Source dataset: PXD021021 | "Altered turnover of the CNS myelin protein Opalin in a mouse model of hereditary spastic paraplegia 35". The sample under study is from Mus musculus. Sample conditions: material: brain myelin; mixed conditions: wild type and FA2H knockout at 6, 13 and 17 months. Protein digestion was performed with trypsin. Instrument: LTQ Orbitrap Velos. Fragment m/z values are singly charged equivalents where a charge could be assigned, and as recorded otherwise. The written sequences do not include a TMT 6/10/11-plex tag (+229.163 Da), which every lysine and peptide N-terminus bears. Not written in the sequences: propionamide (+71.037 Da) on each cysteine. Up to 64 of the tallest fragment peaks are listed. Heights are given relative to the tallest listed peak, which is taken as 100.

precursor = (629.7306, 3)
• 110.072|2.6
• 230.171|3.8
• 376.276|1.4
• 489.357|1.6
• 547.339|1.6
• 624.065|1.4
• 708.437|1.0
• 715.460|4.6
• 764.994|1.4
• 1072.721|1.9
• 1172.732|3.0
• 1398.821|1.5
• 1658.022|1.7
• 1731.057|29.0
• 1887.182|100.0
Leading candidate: ELTLEKPELK
Confidence in the match: strong
Calculated monoisotopic mass: 1886.1697 Da
Precursor mass error: +0.1 ppm
Matched intensity: 78%
Annotated peaks:
1887.18	precursor
715.46	y4
230.17	tag ion
1172.73	b6
1072.72	y5
489.36	y2
1398.82	b8
624.07	precursor-NH3+++
376.28	y1
764.99	y9++
708.44	y8++